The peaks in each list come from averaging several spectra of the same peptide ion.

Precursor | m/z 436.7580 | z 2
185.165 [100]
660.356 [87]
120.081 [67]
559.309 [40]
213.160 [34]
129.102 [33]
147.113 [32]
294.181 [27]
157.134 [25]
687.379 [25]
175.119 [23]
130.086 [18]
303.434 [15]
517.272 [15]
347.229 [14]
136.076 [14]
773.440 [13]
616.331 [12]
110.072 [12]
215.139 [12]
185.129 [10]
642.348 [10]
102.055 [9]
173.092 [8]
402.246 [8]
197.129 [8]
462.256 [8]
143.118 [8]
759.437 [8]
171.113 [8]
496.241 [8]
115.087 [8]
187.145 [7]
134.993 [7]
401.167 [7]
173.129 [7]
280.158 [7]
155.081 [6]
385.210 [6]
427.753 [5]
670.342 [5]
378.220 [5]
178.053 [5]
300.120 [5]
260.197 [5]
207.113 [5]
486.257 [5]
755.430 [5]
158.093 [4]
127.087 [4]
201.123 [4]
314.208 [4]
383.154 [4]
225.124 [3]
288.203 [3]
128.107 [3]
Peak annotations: 147.113 [y1 +K] | 260.197 [y2 +L] | 347.229 [y3 +S] | 462.256 [y4 +D] | 559.309 [y5 +P] | 280.158 [y5++] | 660.356 [y6 +T] | 773.440 [y7 +I] | 213.160 [b2 +VI] | 314.208 [b3 +T] | 129.102 [y1-H2O] | 130.086 [y1-NH3] | 642.348 [y6-H2O] | 755.430 [y7-H2O] | 378.220 [y7-H2O++] | 185.165 [a2] | 427.753 [precursor-H2O++] | 173.129 [internal-SL-CO] | 187.145 [internal-IT-CO] | 197.129 [internal-IT-H2O] | 201.123 [internal-SL] | 215.139 [internal-IT] | 300.120 [internal-PDS] | 401.167 [internal-TPDS]
Assignment: VITPDSLK (99%)
Mods: none; Share of listed intensity explained: 56%

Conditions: The sample analysed here came from Escherichia coli. Acquired with HCD fragmentation.